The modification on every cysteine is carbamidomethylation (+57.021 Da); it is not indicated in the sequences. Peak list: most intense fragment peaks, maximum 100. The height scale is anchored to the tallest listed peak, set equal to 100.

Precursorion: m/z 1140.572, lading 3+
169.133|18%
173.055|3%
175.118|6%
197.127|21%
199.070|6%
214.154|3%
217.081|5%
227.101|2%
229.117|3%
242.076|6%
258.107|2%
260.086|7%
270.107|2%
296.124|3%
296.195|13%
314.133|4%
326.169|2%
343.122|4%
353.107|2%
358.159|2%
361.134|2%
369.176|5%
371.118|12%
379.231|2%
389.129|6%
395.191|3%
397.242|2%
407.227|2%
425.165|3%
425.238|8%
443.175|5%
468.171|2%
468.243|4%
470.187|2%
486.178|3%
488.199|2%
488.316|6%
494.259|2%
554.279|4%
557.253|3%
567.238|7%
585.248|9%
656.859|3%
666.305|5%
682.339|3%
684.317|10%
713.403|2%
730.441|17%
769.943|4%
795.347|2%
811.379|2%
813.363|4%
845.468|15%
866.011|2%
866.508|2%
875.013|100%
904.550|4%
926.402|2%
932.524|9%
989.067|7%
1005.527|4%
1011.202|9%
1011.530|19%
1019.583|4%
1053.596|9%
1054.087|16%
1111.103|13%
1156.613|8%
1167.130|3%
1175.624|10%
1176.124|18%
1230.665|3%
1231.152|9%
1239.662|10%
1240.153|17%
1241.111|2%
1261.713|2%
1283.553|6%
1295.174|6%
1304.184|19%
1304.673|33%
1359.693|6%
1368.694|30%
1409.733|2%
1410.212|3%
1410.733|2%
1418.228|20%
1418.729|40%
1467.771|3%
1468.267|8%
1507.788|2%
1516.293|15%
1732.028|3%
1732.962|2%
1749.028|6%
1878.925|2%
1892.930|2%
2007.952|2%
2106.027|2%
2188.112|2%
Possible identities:
- GDSEPVVEEQEDEIDPILLRPVDDLELTVR (prob. 0.99)
Elemental formula: C147H239N37O56 | Matched intensity: 78% | Bonds covered: 22 of 29 | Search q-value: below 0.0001 | Species: Pseudomonas aeruginosa | Neutral mass: 3418.694 Da | Residues the ladder does not order: G1-D2, P16-I17, P21-D23, L25-E26, L27-V29
Fragment annotation:
175.118	y1+
488.316	y4+
730.441	y6+
845.468	y7+
1156.613	y10+
656.859	y11++
713.403	y12++
769.943	y13++
1749.028	y15+
875.013	y15++
932.524	y16++
989.067	y17++
1053.596	y18++
1111.103	y19++
1175.624	y20++
1239.662	y21++
1304.184	y22++
1368.694	y23++
1418.228	y24++
1467.771	y25++
1516.293	y26++
173.055	b2+
260.086	b3+
389.129	b4+
486.178	b5+
585.248	b6+
684.317	b7+
813.363	b8+
866.011	y15-H2O++
866.508	y15-NH3++
1231.152	y21-NH3++
1295.174	y22-H2O++
1359.693	y23-H2O++
1409.733	y24-NH3++
1507.788	y26-NH3++
242.076	b3-H2O+
371.118	b4-H2O+
468.171	b5-H2O+
567.238	b6-H2O+
666.305	b7-H2O+
795.347	b8-H2O+
361.134	a4+
557.253	a6+
169.133	PV-CO internal
197.127	PV internal
199.070	SE-H2O internal
217.081	SE internal
227.101	EP internal
229.117	VE internal
258.107	EQ internal
296.124	SEP-H2O internal
296.195	PVV internal
314.133	SEP internal
326.169	EPV internal
358.159	VEE internal
425.238	EPVV internal
554.279	PVVEE internal
682.339	PVVEEQ internal
1176.124	y20++ isotope
1240.153	y21++ isotope
1418.729	y24++ isotope
1468.267	y25++ isotope

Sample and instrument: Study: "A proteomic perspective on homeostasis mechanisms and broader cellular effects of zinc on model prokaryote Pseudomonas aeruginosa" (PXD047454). Species sampled: Pseudomonas aeruginosa PAO1. Cleavage enzyme: trypsin. Instrument used: Q Exactive.